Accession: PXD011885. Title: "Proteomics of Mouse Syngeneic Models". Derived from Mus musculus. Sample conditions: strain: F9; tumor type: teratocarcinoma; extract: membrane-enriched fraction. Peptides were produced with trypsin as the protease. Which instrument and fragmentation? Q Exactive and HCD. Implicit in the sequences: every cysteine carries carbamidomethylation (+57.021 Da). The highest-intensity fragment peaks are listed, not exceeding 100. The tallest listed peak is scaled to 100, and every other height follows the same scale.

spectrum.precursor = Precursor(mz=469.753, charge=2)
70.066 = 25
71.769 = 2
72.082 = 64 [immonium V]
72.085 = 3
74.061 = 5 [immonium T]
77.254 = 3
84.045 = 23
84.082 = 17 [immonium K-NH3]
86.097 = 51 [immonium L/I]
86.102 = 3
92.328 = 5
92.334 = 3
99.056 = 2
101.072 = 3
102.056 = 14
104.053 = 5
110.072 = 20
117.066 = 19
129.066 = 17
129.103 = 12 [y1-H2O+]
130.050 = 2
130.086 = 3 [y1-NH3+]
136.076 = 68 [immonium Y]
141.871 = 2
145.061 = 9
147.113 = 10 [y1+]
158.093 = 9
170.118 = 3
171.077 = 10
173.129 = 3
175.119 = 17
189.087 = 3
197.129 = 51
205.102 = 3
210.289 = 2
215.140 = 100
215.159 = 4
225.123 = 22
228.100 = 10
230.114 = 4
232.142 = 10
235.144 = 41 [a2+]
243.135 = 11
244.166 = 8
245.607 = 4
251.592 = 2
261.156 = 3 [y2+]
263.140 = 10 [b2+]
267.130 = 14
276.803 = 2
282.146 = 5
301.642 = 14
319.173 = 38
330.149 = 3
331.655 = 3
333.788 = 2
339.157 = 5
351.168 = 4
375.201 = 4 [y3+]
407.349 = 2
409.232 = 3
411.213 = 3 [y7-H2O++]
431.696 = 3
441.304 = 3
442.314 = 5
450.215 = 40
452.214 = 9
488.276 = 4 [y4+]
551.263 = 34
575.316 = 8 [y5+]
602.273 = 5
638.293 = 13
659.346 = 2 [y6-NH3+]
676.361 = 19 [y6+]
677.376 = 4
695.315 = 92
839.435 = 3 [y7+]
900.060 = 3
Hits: {"VYTSLNNK": "99%"}
Modifications: none
Elemental formula: C41H67N11O14
Share of listed intensity explained: 31%
Bond coverage: 7 of 7
Protein's organism: Mus musculus
Observed mass: 937.491 Da
Stretches of unproven order: none